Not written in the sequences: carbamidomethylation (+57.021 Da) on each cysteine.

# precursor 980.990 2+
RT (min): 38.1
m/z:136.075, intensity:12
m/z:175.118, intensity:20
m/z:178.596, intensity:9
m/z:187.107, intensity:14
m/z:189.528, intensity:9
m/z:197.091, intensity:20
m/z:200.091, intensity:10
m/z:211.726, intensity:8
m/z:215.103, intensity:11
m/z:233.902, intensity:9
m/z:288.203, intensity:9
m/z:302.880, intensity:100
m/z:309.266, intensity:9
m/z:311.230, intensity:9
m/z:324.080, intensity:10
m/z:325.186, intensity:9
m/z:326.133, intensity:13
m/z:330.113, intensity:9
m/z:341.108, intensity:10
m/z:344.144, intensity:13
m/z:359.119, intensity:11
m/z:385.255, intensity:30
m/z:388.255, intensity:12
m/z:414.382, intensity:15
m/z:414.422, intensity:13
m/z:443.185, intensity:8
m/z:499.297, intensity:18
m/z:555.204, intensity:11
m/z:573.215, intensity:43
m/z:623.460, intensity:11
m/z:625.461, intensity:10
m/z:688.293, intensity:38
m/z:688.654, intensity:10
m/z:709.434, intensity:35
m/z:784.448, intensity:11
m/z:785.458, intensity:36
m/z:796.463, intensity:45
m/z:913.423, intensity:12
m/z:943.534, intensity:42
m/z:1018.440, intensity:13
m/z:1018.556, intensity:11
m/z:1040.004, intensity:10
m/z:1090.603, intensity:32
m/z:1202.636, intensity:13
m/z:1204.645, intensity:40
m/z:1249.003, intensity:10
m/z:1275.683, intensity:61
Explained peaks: 175.118 y1 +R, 288.203 y2 +I, 385.255 y3 +P, 499.297 y4 +N, 709.434 y6 +PL, 796.463 y7 +S, 943.534 y8 +F, 1090.603 y9 +F, 1204.645 y10 +N, 1275.683 y11 +A, 215.103 b2 +(ac)-AT, 344.144 b3 +E, 573.215 b5 +ND, 1018.440 b9, 197.091 b2-H2O, 326.133 b3-H2O, 555.204 b5-H2O, 187.107 a2, 325.186 int(PLN), 341.108 int(END-H2O), 359.119 int(END)
Sequence: (ac)-ATENDIANFFSPLNPIR
Conf.: 0.85
Alternative assignments: none
Elemental formula: C88H133N23O28
Theoretical neutral mass: 1959.9690 Da
Matched intensity: 55%
Protein's organism: Mus musculus
Stretches of unproven order: A1-T2, N4-D5, P12-L13

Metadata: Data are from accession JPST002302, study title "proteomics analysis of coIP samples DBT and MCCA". The sample originates from Mus musculus. Proteolysis was carried out with trypsin. Mass spectrometer Q Exactive, fragmentation HCD.